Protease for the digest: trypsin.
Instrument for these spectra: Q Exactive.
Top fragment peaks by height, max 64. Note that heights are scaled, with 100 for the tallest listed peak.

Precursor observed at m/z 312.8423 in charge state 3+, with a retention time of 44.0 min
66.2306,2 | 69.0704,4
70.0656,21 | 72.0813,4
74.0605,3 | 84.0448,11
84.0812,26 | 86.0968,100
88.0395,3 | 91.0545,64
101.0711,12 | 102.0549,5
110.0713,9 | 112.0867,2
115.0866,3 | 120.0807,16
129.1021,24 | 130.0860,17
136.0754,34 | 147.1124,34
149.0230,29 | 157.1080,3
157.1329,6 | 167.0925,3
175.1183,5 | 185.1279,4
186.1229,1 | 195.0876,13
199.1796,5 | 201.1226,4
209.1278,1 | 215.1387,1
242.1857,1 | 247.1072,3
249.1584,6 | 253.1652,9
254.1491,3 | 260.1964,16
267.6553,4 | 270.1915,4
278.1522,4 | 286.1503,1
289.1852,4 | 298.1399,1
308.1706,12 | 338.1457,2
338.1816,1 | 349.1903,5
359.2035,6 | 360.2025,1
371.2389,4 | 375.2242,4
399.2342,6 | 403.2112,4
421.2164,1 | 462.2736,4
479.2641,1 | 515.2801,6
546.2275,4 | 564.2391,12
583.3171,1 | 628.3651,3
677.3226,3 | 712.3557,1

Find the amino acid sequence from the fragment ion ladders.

For precursor m/z 312.8423 and charge 3+: neutral mass 935.505 Da.

From a start of water plus a proton (19.018), the y ions read from the C-terminal end:
y1 147.1124: +128.0946 = K
y2 260.1964: +113.0840 = L/I
y3 375.2242: +115.0278 = D
What remains between the final y ion and the whole peptide (MH+)? 561.29 = a gap, left open

Take a proton (1.007) as the start and read the b series from the N-terminus:
b2 270.1915: +269.1842 = a gap, perhaps L/I + R
b3 399.2342: +129.0427 = E
b5 677.3226: +278.0884 = a gap, perhaps D + Y, or M + M(+15.99)
What is left from the last b ion to MH+ less water: 241.18 = a gap, perhaps K + L/I

Between the cleavages of b 399.2342 and y 375.2242, by the precursor mass: 163.06 = Y

Together the steps give (269.1842 Da)EYDLK, with each open stretch written as its mass. Any L could be I.

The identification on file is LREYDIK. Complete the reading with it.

LR accounts for the 269.1842 gap (calc. 269.185).
Whole peptide: calculated 935.508 Da, measured 935.505.

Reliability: very high
What each peak is: 74.0605 (y1^2+) | 84.0448 (imm E-18) | 84.0812 (imm K-17) | 86.0968 (imm L/I) | 88.0395 (imm D) | 102.0549 (imm E) | 112.0867 (imm R-17) | 129.1021 (y1-18) | 130.0860 (y1-17) | 136.0754 (imm Y) | 147.1124 (y1) | 242.1857 (y2-18) | 253.1652 (b2-17) | 260.1964 (y2) | 270.1915 (b2) | 371.2389 (a3) | 375.2242 (y3) | 399.2342 (b3) | 403.2112 (y6-18^2+) | 564.2391 (internal REYD) | 677.3226 (b5)